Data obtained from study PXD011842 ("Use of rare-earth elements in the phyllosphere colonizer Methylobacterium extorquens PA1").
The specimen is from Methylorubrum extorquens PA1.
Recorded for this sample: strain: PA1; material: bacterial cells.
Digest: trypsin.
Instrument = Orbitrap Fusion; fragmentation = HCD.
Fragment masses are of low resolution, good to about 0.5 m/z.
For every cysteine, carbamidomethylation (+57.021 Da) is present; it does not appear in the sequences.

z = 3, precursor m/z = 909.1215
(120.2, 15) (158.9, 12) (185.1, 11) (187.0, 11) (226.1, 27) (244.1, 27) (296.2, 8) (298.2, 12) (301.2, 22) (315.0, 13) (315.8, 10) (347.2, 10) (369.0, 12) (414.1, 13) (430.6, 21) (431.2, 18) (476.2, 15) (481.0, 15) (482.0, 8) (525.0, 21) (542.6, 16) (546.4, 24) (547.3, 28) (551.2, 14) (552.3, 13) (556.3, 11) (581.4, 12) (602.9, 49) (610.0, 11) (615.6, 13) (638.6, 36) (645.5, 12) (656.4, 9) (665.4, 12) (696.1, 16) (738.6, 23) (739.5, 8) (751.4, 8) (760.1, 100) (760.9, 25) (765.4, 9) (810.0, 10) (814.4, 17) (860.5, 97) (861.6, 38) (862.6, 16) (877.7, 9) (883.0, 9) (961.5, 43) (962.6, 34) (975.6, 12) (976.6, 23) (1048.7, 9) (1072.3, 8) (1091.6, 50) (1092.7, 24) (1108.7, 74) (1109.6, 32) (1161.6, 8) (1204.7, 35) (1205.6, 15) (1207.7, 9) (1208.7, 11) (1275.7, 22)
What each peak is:
| m/z | ion |
|---|---|
| 347.2 | y(3) +VTK |
| 476.2 | y(4) +E |
| 547.3 | y(5) +A |
| 860.5 | y(8) +PSE |
| 961.5 | y(9) +T |
| 1108.7 | y(10) +F |
| 1207.7 | y(11) +V |
| 301.2 | b(2) +(+43.01)-WA |
| 976.6 | b(8) |
| 1091.6 | b(9) +D |
| 546.4 | b(9)++ |
| 1204.7 | b(10) +L |
| 602.9 | b(10)++ |
| 1275.7 | b(11) +A |
| 638.6 | b(11)++ |
| 760.1 | b(13)++ +NE |
| 883.0 | b(15)++ +VF |
| 120.2 | Imm-F |
| 861.6 | y(8) isotope |
| 962.6 | y(9) isotope |
| 1092.7 | b(9) isotope |
| 1109.6 | y(10) isotope |
| 1205.6 | b(10) isotope |
Interpretation: (+43.01)-WAIHPSQIDLANEVFTPSEAEVTK (0.70); alternatively another sequence or form (0.30)
Neutral mass: 2724.343 Da